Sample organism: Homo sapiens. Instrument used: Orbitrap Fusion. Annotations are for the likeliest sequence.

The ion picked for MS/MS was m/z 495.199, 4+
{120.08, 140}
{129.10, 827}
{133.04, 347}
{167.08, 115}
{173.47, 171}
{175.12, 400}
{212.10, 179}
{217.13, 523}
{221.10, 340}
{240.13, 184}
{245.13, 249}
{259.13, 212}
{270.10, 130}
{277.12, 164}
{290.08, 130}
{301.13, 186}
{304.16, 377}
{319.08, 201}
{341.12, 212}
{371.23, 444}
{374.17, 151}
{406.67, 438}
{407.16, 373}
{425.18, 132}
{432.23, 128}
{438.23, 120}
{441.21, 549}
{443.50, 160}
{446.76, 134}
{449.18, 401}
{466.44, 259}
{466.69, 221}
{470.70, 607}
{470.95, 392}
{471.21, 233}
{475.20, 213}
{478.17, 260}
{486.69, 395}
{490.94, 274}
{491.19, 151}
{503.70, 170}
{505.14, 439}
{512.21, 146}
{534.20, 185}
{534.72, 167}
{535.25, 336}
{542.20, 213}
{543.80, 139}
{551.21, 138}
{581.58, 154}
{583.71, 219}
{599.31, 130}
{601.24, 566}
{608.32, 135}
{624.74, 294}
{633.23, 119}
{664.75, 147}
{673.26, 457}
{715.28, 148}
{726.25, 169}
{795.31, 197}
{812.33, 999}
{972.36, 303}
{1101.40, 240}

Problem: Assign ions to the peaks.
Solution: 175.12 = y1, 304.16 = y2, 441.21 = y3, 601.24 = y4, 301.13 = y4(2+), 715.28 = y5, 812.33 = y6, 406.67 = y6(2+), 972.36 = y7, 486.69 = y7(2+), 1101.40 = y8, 551.21 = y8(2+), 624.74 = y9(2+), 673.26 = y10(2+), 449.18 = y10(3+), 319.08 = b2, 505.14 = b4, 633.23 = b5, 503.70 = b8(2+), 583.71 = b9(2+), 795.31 = y6-17, 478.17 = y7-17(2+), 542.20 = y8-18(2+), 664.75 = y10-17(2+), 221.10 = b2-98, 407.16 = b4-98, 535.25 = b5-98, 534.72 = b9-98(2+), 470.70 = prec-98(4+), 490.94 = prec-17(4+), 212.10 = int. PN, 217.13 = int. PF-28, 245.13 = int. PF, 277.12 = int. FE, 290.08 = int. EC(cam), 374.17 = int. PFE, 534.20 = int. PFEC(cam), 120.08 = immonium F, 133.04 = immonium C(cam), 470.95 = prec-98(4+)+i, 471.21 = prec-98(4+)+2i, 491.19 = prec-17(4+)+i

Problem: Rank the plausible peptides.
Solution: HT(ph)GEKPFEC(cam)PNC(cam)HER [near certain]